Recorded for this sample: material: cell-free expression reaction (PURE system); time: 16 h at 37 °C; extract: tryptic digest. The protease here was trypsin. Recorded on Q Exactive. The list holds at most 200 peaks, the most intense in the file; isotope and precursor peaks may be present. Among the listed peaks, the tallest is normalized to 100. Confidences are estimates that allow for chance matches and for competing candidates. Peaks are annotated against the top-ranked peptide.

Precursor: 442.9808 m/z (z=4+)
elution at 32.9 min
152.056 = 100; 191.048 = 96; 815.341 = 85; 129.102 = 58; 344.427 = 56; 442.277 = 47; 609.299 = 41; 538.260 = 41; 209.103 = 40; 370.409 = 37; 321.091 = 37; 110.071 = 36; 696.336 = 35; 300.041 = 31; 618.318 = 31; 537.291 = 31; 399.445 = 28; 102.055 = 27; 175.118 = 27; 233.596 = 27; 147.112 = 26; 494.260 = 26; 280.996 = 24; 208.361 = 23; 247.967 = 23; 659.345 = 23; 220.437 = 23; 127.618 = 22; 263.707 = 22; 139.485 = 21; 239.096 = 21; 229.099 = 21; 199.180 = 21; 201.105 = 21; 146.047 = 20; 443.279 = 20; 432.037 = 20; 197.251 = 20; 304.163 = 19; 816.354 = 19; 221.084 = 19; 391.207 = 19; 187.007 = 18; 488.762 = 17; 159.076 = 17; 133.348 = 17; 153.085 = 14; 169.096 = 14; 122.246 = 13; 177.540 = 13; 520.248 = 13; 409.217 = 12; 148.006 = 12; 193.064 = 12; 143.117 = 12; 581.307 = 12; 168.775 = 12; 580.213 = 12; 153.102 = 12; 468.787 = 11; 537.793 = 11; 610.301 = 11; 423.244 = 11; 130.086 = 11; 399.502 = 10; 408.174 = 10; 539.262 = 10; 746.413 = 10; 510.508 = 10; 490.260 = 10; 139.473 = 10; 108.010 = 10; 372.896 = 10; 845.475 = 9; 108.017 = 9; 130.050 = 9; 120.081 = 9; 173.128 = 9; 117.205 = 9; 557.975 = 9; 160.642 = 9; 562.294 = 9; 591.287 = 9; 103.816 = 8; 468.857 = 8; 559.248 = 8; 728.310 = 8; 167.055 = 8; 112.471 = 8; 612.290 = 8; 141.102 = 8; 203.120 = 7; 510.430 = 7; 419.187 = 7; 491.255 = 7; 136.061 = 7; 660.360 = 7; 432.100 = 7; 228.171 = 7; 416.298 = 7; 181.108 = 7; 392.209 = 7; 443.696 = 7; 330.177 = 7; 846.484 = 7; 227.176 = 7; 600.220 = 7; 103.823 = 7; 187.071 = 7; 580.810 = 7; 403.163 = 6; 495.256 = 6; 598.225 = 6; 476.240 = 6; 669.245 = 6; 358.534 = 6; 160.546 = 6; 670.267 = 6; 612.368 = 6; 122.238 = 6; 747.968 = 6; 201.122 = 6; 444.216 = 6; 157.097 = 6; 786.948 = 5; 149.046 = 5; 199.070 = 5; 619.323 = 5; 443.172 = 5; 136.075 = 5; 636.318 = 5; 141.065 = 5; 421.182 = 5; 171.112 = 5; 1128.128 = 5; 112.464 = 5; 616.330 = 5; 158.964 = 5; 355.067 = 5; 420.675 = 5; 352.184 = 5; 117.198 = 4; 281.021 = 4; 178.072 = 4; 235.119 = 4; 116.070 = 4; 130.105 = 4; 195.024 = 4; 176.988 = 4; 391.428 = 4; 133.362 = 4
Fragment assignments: {"175.118": "y1", "304.163": "y2", "419.187": "y3", "618.318": "y5", "746.413": "y6", "845.475": "y7", "423.244": "y7++", "488.762": "y8++", "537.291": "y9++", "358.534": "y9+++", "580.810": "y10++", "616.330": "y11++", "209.103": "b2", "409.217": "b4", "538.260": "b5", "609.299": "b6", "696.336": "b7", "391.207": "b4-H2O", "520.248": "b5-H2O", "591.287": "b6-H2O", "181.108": "a2", "102.055": "imm(E)", "110.071": "imm(H)", "392.209": "b4-H2O isotope", "537.793": "y9++ isotope", "539.262": "b5 isotope", "610.301": "b6 isotope", "619.323": "y5 isotope", "846.484": "y7 isotope"}
Matches:
1) HAVTEASPMVKAKDER (near certain)
PTMs: none
Calculated mass: 1767.8938 Da
Error: +0.2 ppm
Matched intensity: 23%
Cleavages seen: 12 of 15
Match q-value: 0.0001
Protein match: Small ribosomal subunit protein bS6 (rpsF, P0A4D1)
Location: 94-109
Measured neutral mass: 1767.894 Da
Stretches of unproven order: H1-A2, V3-T4, A12-K13